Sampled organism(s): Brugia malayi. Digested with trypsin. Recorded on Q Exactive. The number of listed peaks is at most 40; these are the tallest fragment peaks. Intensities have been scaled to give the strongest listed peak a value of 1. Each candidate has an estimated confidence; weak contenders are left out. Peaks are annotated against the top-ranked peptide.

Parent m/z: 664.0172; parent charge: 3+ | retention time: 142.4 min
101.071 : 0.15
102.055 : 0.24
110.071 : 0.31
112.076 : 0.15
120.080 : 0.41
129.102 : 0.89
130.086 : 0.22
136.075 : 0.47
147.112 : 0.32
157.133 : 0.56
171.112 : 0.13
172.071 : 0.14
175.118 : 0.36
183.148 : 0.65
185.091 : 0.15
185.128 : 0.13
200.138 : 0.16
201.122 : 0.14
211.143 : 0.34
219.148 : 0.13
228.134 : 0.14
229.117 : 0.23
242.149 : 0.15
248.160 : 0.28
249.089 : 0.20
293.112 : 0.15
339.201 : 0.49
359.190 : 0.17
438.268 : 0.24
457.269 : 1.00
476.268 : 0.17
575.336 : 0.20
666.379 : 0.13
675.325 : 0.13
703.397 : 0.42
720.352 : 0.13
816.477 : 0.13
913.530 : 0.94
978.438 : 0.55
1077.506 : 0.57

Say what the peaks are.
101.071: imm. Q; 102.055: imm. E; 129.102: y1-H2O; 130.086: y1-NH3; 136.075: imm. Y; 147.112: y1; 157.133: a2; 183.148: internal-PI-CO; 185.128: b2; 200.138: internal-QV-CO; 201.122: internal-LD-CO; 211.143: internal-PI; 228.134: internal-QV; 229.117: internal-LD; 242.149: internal-IQ; 248.160: y2; 293.112: internal-YE; 339.201: internal-PIQ; 359.190: y3-H2O; 438.268: internal-VPIQ; 457.269: y8 2+; 476.268: y4; 575.336: y5; 666.379: internal-PIQVVE; 703.397: y6; 720.352: b6; 816.477: y7; 913.530: y8; 978.438: b8; 1077.506: b9

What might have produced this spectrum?
ALDEKYEEVPIQVVETK 0.99

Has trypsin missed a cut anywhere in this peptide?
1 found, after K5.

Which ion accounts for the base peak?
m/z: 457.269 | Ion: y8 2+ | Description: the last 8 residues (PIQVVETK), charge 2+

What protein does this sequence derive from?
Bm6990 (Bm6990, A0A1U7F3R9), residues 677 to 693 (not unique: other genes encoding it, 1).